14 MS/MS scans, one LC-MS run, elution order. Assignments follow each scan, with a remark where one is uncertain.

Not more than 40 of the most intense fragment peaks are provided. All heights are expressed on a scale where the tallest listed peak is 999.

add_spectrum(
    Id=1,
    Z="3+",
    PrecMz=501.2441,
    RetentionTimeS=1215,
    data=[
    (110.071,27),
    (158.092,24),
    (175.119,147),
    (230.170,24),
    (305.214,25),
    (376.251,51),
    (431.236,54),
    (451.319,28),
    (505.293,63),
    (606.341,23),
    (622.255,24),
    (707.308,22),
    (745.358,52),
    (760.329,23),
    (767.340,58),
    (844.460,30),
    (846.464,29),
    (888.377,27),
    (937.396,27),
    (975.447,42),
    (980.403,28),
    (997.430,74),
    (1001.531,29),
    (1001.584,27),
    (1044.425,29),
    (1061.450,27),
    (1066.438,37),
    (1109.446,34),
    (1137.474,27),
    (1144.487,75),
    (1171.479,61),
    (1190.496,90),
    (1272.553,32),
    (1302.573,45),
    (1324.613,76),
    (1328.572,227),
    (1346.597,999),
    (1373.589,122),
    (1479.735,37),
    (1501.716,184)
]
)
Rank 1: [+304.2071]-AETEQGEQQR plus a sodium ion in place of a proton (+21.982 Da), site not determined (0.90)
Protein: Plectin (Plec, Q9QXS1) | Location: 1865-1874
Interpreted peaks:
158.092,y(1)-NH3
175.119,y(1)
305.214,intact tag
376.251,b(1)
431.236,y(3)
505.293,b(2)
606.341,b(3)
745.358,y(6)
980.403,y(8)-NH3
997.430,y(8)
1109.446,y(9)-NH3
1501.716,p

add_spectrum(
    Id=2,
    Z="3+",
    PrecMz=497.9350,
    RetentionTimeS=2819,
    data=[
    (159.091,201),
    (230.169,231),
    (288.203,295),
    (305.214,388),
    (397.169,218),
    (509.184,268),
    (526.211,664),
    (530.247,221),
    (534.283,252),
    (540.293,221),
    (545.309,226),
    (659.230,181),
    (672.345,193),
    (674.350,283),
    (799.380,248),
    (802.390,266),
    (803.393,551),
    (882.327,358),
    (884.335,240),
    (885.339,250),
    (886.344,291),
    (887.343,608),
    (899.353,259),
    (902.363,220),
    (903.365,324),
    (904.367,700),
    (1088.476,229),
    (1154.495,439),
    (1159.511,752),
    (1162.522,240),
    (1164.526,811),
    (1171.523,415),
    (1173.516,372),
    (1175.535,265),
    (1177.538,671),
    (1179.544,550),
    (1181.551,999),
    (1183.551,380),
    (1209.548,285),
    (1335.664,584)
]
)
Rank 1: unassigned

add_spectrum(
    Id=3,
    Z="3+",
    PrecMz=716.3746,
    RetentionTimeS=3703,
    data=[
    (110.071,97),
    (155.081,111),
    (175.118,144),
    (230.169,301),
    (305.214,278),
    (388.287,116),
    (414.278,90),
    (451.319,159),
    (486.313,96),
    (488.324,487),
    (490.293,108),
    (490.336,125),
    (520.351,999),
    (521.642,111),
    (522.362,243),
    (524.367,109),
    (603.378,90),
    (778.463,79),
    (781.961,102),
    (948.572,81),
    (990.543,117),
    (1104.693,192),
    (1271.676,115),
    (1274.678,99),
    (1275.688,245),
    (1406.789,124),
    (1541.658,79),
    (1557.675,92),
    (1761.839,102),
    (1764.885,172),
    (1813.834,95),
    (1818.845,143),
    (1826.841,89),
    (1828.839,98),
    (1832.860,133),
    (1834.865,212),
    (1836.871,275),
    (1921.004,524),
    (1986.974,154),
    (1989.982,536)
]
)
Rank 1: [+304.2071]-SSSNTVESTSLYNK[+304.2071] with a sodium ion in place of a proton (+21.982 Da); the site is not settled (0.40)
Interpreted peaks:
305.214,intact tag
451.319,y(1)

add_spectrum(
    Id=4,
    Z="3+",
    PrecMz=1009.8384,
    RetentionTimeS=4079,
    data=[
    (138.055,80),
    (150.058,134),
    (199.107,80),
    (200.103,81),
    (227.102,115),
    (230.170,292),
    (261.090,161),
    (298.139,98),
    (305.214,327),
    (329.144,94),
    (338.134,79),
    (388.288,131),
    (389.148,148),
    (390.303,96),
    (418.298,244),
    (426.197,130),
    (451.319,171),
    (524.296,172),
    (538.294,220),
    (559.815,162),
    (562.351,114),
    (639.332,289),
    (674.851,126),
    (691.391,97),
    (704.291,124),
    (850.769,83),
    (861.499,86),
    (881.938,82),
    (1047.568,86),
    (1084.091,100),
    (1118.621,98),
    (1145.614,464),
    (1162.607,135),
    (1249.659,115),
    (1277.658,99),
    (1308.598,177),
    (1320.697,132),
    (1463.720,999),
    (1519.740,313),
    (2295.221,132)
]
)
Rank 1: [+304.2071]-RLNEGNSAMAN[+0.9840]GIEK[+304.2071]EPEAQEM (0.90)
Modified residues: a TMTpro tag on the N-terminus, deamidation on N11 and a TMTpro tag on K15 | Protein: Septin-9 (Septin9, Q80UG5) | Location: 562-583
Interpreted peaks:
150.058,y(1)
261.090,y(2)-H2O
298.139,internal PEA
305.214,intact tag
329.144,internal EAQ
389.148,y(3)-H2O
426.197,internal PEAQ
538.294,b(7)²⁺
639.332,b(9)²⁺
674.851,b(10)²⁺
691.391,internal EK[+304.2071]E
704.291,y(6)
881.938,b(14)²⁺
1162.607,b(16)²⁺
1249.659,a(9)
1277.658,b(9)
1463.720,b(11)

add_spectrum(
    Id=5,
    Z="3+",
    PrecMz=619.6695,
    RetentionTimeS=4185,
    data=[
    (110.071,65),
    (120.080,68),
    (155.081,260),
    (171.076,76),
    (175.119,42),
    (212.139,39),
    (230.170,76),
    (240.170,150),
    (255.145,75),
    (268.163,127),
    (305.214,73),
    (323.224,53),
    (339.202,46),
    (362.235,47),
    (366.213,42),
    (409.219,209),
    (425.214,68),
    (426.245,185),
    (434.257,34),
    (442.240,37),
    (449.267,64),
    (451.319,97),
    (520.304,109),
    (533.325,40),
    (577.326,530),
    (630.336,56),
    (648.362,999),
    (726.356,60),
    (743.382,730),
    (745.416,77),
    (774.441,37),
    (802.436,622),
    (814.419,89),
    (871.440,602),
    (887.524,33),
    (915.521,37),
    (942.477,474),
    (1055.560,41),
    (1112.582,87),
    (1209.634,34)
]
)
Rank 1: [+304.2071]-GSAGAPGIAGAP[+15.9949]GFPGPR (0.90)
Modified residues: a TMTpro tag on the N-terminus and oxidation on P12 | Protein: Collagen alpha-1(II) chain (Col2a1, P28481) | Location: 420-437
Interpreted peaks:
120.080,immonium F
155.081,internal PG
171.076,internal P[+15.9949]G
175.119,y(1)
255.145,y(2)-NH3
268.163,internal PGI
305.214,intact tag
339.202,internal APGI
362.235,b(1)
409.219,y(4)-NH3
426.245,y(4)
449.267,b(2)
520.304,b(3)
577.326,b(4)
630.336,y(6)
648.362,b(5)
726.356,y(7)-NH3
743.382,y(7)
745.416,b(6)
774.441,a(7)
802.436,b(7)
814.419,y(8)
871.440,y(9)
887.524,a(8)
915.521,b(8)
942.477,y(10)
1055.560,y(11)
1112.582,y(12)
1209.634,y(13)

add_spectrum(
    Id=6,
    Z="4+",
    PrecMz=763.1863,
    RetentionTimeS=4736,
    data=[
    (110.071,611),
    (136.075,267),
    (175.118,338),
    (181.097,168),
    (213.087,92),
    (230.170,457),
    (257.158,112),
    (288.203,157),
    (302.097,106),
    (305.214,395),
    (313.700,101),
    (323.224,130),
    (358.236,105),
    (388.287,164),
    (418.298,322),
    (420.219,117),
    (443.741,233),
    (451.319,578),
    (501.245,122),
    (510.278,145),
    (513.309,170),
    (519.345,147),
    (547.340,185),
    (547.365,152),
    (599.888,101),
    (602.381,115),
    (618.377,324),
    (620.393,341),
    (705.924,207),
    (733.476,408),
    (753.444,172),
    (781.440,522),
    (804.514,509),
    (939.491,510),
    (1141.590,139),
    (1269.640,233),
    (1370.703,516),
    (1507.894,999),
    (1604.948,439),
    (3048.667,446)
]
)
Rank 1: [+304.2071]-LTTLAN[+0.9840]GEAAPTPPPDSEVK[+304.2071]K[+304.2071] (0.90)
Modified residues: a TMTpro tag on the N-terminus, deamidation on N6, a TMTpro tag on K20 and a TMTpro tag on K21 | Protein: ATP-dependent RNA helicase DDX18 (Ddx18, Q8K363) | Location: 90-110
Interpreted peaks:
302.097,internal N[+0.9840]GE
305.214,intact tag
418.298,b(1)
451.319,y(1)
519.345,b(2)
547.365,y(4)-H2O²⁺
599.888,y(5)²⁺
602.381,b(3)-H2O
620.393,b(3)
705.924,y(7)²⁺
733.476,b(4)
804.514,b(5)
1507.894,y(8)
1604.948,y(9)

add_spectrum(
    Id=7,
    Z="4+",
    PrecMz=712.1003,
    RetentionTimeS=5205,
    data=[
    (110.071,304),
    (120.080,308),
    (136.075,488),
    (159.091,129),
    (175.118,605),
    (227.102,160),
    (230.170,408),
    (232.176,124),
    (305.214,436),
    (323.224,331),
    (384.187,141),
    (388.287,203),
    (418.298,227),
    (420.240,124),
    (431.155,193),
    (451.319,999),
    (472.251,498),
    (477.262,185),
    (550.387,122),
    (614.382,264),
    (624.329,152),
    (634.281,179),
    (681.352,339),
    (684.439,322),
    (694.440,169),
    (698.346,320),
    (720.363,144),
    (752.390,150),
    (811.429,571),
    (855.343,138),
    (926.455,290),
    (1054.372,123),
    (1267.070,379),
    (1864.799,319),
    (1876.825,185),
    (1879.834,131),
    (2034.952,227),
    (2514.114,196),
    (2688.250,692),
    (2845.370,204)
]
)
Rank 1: [+304.2071]-K[+304.2071]EDGTFYEFGDDIPEAPER with a sodium ion in place of a proton (+21.982 Da); the site is not settled (0.40)
Interpreted peaks:
120.080,immonium F
136.075,immonium Y
175.118,y(1)
305.214,intact tag
384.187,y(3)-NH3
472.251,y(4)
698.346,y(6)
811.429,y(7)
926.455,y(8)
1864.799,y(16)
2034.952,b(12)
2845.370,p

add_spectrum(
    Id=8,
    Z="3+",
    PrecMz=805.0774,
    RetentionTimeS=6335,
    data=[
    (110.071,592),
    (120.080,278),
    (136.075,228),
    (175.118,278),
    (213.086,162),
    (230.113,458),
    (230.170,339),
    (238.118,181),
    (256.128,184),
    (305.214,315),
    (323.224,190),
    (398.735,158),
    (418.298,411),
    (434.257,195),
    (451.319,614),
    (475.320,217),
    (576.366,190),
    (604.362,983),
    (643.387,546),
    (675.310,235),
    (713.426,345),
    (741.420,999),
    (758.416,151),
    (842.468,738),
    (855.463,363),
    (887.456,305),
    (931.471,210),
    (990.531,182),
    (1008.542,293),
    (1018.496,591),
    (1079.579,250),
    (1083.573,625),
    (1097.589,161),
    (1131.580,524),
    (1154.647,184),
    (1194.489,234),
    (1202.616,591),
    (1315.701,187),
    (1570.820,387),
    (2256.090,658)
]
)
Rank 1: [+304.2071]-ELQGYESTDFVGYFK[+304.2071], carrying a sodium ion in place of a proton (+21.982 Da) at an undetermined site (0.40)
Interpreted peaks:
120.080,immonium F
136.075,immonium Y
305.214,intact tag
434.257,b(1)
451.319,y(1)

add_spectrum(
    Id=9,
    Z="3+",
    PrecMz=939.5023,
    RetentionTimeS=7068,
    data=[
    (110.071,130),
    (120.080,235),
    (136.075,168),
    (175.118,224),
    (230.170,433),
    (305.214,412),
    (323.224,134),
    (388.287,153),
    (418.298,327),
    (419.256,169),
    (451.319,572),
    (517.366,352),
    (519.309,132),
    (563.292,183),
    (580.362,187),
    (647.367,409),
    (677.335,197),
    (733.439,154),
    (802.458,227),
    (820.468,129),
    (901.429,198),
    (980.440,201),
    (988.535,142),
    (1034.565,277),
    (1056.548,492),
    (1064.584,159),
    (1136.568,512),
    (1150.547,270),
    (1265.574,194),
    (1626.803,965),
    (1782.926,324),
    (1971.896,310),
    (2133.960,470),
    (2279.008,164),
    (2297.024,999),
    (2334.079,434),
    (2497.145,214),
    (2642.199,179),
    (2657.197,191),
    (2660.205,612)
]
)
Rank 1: [+304.2071]-NLDVGANIFIGNLDPEIDEK[+304.2071] with a sodium ion in place of a proton (+21.982 Da) (unlocalised) (0.40)
Interpreted peaks:
120.080,immonium F
305.214,intact tag
419.256,b(1)
451.319,y(1)
580.362,y(2)
647.367,b(3)
988.535,b(7)
1034.565,y(6)
1782.926,b(14)

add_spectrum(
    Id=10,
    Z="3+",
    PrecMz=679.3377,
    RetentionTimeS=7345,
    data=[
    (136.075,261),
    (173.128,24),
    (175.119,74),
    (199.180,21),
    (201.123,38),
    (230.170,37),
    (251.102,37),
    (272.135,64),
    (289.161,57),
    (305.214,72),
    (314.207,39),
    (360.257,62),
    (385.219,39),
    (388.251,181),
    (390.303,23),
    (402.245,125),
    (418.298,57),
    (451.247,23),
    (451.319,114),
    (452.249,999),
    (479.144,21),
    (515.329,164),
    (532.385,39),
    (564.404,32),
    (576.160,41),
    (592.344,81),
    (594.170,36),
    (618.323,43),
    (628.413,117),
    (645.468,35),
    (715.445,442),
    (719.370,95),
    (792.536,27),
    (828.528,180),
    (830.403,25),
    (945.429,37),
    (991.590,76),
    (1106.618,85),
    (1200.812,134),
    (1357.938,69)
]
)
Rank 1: [+304.2071]-M[+15.9949]PC[+47.9847]TEDYLSLILNR (0.85)
Modified residues: a TMTpro tag on the N-terminus, oxidation on M1 and trioxidation on C3 | Protein: Albumin (ALB, P02769) | Location: 469-482
Interpreted peaks:
136.075,immonium Y
173.128,internal LS-CO
175.119,y(1)
201.123,internal LS
272.135,y(2)-NH3
289.161,y(2)
305.214,intact tag
314.207,internal LSL
385.219,y(3)-NH3
402.245,y(3)
452.249,b(1)
479.144,internal PC[+47.9847]TE
515.329,y(4)
594.170,internal PC[+47.9847]TED
628.413,y(5)
715.445,y(6)
828.528,y(7)
991.590,y(8)
1106.618,y(9)

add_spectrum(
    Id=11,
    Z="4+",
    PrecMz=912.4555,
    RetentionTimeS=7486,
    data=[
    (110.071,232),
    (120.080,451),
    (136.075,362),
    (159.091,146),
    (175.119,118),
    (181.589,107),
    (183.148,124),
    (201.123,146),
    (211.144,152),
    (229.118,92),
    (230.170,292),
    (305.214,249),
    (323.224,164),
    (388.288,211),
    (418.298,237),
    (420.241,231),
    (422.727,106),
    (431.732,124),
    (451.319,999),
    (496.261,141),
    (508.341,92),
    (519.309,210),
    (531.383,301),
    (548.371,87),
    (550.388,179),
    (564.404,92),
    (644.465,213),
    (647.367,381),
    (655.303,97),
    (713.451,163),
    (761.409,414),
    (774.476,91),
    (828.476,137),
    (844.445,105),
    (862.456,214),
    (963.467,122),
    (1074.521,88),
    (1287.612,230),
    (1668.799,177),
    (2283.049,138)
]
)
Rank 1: [+304.2071]-DVQNTFYDIVAEFGPMEHTQAVDYVK[+304.2071] with a sodium ion in place of a proton (+21.982 Da) (unlocalised) (0.40)
Interpreted peaks:
110.071,immonium H
120.080,immonium F
136.075,immonium Y
201.123,internal DI-CO
229.118,internal DI
305.214,intact tag
420.241,b(1)
451.319,y(1)
519.309,b(2)
550.388,y(2)
647.367,b(3)
713.451,y(3)
761.409,b(4)
828.476,y(4)
844.445,b(5)-H2O
862.456,b(5)
1074.521,y(16)²⁺
1287.612,b(8)
2283.049,b(17)

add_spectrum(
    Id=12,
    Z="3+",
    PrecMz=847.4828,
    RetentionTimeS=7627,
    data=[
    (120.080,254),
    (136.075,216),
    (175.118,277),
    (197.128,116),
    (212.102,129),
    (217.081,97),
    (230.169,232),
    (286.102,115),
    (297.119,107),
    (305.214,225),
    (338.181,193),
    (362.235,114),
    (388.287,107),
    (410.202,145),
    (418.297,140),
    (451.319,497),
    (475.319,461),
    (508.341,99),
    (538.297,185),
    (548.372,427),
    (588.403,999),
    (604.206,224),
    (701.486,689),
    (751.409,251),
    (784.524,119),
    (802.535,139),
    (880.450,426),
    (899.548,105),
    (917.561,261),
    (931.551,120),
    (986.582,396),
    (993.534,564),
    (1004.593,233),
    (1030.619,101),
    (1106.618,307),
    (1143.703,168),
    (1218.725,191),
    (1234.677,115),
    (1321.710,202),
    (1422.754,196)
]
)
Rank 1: [+304.2071]-GIILTDSLTSQLIENVSIYR via the M+1 peak (0.99)
Modified residues: a TMTpro tag on the N-terminus | Protein: Low density lipoprotein receptor adapter protein 1 (Ldlrap1, Q8C142) | Location: 95-114
Interpreted peaks:
136.075,immonium Y
175.118,y(1)
217.081,internal TD
305.214,intact tag
338.181,y(2)
362.235,b(1)
475.319,b(2)
538.297,y(4)
588.403,b(3)
701.486,b(4)
751.409,y(6)
784.524,b(5)-H2O
802.535,b(5)
880.450,y(7)
899.548,b(6)-H2O
917.561,b(6)
986.582,b(7)-H2O
993.534,y(8)
1004.593,b(7)
1106.618,y(9)
1218.725,b(9)
1234.677,y(10)
1321.710,y(11)
1422.754,y(12)

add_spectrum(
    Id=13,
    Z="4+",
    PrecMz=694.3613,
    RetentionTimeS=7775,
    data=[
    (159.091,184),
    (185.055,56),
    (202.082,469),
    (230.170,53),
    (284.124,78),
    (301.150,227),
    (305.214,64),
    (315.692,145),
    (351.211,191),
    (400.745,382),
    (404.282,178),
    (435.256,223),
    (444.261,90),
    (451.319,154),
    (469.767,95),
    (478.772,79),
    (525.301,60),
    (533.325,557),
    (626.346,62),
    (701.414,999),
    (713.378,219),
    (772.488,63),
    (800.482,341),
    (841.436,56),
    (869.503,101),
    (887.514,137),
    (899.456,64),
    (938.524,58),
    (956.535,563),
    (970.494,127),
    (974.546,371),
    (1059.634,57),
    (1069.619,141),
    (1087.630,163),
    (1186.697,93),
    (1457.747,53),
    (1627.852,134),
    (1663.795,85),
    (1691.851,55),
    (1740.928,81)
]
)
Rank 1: [+304.2071]-GYTSWAIGLSVADLAESIM[+15.9949]K[+304.2071] and a calcium ion in place of two protons (+37.947 Da), position not fixed by the fragments (0.40)
Interpreted peaks:
159.091,immonium W
305.214,intact tag
451.319,y(1)
525.301,b(2)
626.346,b(3)
713.378,b(4)
899.456,b(5)
970.494,b(6)
1457.747,y(11)-CH4SO
1627.852,y(13)-CH4SO
1691.851,y(13)
1740.928,y(14)-CH4SO

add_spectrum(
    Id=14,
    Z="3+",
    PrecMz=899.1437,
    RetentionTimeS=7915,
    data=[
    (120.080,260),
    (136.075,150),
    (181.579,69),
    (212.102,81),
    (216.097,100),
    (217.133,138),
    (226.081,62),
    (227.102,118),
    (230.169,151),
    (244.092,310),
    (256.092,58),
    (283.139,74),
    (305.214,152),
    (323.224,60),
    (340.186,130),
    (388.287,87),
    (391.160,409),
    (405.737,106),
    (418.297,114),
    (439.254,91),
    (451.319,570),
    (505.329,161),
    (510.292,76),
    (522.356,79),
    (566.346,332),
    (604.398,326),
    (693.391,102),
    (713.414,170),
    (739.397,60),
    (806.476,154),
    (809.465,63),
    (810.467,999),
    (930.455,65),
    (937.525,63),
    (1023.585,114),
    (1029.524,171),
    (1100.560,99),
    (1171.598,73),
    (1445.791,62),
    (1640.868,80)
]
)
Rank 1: NEFLSPELVAAASAVADSLPFDK[+304.2071] (0.90)
Modified residues: a TMTpro tag on K23 | Protein: Small ribosomal subunit protein mS31 (Mrps31, Q61733) | Location: 137-159
Interpreted peaks:
120.080,immonium F
216.097,a(2)
226.081,b(2)-H2O
227.102,internal PE
244.092,b(2)
305.214,intact tag
340.186,internal PEL
391.160,b(3)
405.737,y(4)²⁺
439.254,internal PELV
451.319,y(1)
510.292,internal PELVA
566.346,y(2)
713.414,y(3)
810.467,y(4)
930.455,b(8)
1029.524,b(9)
1100.560,b(10)
1171.598,b(11)

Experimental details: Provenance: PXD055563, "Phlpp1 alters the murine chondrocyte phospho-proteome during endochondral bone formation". Organism of origin: Mus musculus. Proteins were digested with trypsin. The instrument in this experiment was Orbitrap Fusion Lumos.